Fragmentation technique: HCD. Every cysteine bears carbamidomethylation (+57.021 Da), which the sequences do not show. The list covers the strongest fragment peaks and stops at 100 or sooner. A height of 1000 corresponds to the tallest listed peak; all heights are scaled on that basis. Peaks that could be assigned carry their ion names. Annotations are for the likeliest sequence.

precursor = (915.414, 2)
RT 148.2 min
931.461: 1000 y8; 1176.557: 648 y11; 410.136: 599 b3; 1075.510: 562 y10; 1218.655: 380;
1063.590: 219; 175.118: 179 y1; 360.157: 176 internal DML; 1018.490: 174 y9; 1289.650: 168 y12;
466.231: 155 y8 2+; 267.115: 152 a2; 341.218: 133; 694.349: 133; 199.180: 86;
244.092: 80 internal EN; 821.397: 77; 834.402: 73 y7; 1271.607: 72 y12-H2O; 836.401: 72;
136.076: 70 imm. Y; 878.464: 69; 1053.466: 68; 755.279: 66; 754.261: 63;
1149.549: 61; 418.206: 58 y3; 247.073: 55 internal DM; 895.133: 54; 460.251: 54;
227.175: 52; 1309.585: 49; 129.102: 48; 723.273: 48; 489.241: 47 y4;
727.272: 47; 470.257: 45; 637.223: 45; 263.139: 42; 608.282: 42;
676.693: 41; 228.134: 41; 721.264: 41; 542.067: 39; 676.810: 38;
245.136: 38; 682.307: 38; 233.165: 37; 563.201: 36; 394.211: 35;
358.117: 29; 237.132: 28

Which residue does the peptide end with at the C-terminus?
Arginine, symbol R.

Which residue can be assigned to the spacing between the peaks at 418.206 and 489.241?
A gap of 71.035 fits alanine (A), residue mass 71.037.

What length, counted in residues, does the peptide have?
Peptide length = 16 residues.

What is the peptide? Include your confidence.
MYDMLTGSPPFTAENR - very strong, 99%